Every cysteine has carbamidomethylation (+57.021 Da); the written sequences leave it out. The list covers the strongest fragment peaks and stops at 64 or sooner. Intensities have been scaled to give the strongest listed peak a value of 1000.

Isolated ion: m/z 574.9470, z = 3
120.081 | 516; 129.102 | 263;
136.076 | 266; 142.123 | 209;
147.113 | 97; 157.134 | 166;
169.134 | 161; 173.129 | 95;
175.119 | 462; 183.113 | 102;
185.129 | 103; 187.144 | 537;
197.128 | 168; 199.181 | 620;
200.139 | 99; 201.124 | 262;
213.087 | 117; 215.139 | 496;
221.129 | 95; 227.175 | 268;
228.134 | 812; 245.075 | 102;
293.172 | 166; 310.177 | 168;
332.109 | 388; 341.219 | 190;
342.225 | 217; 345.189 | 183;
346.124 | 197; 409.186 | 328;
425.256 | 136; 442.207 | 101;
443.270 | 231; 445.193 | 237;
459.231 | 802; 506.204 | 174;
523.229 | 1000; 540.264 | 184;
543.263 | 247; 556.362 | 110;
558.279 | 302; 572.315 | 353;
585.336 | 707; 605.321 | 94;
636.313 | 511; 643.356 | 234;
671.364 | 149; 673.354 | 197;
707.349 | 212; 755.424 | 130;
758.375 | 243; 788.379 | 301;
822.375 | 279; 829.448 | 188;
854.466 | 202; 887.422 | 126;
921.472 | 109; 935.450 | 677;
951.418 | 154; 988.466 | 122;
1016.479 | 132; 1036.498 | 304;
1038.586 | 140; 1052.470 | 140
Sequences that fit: {"LLTDDITEDALNSM[Oxidation]R": "almost certain, 99%"}
Molecular formula: C70H119N19O29S; Calculated mass: 1721.8142 Da; Precursor mass error: +2.9 ppm
Marked peaks:
175.119,y1+
199.181,a2+
227.175,b2+
332.109,int(TDD)
345.189,y3-CH4SO+
346.124,int(TED)
409.186,y3+
445.193,int(LTDD)
459.231,y4-CH4SO+
506.204,y4-NH3+
523.229,y4+
540.264,b5-H2O+
558.279,b5+
572.315,y5-CH4SO+
636.313,y5+
643.356,y6-CH4SO+
671.364,b6+
707.349,y6+
758.375,y7-CH4SO+
822.375,y7+
887.422,y8-CH4SO+
951.418,y8+
988.466,y9-CH4SO+
1016.479,b9+
1052.470,y9+

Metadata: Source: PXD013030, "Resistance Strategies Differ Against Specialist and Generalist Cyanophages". The sample: organism: Synechococcus; treatment: cyanophage infection. The proteins had been digested by trypsin. Peptides were fragmented with HCD and the spectra were recorded on Q Exactive.